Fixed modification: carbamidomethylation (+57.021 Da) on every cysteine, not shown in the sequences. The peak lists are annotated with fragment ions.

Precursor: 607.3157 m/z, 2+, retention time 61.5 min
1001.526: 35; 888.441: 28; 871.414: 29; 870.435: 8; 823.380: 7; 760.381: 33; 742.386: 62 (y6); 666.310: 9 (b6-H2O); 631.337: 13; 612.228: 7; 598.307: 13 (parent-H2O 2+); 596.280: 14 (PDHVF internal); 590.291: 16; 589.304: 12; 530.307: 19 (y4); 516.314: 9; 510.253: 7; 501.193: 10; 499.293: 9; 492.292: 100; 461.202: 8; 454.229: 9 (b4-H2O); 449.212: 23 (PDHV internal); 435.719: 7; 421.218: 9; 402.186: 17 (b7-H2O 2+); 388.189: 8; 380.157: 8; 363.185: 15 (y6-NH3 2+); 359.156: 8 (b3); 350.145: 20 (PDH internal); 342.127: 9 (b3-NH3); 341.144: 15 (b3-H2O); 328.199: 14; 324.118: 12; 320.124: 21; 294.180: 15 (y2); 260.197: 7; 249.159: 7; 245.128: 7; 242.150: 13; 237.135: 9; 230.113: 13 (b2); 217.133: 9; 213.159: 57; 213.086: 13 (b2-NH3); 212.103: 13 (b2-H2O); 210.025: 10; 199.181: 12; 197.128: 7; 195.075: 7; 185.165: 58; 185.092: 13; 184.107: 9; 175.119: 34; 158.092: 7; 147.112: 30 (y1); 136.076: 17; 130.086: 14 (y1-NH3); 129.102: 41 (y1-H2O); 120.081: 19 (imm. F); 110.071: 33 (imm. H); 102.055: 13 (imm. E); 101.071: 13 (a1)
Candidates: {"QTEIPDHVFK": 0.99}
Mods: none; Molecular formula: C55H84N14O17; Precursor error: +2.4 ppm; Intensity explained: 39%; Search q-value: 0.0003; Protein match: Glutathione S-transferase omega (DPMN_173257, A0A9D4E335); Order not shown by the fragments: Q1-T2, P5-D6, H7-V8

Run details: The sample material stems from Dreissena rostriformis bugensis. Proteins were proteolysed with trypsin. The instrument used was Q Exactive HF-X.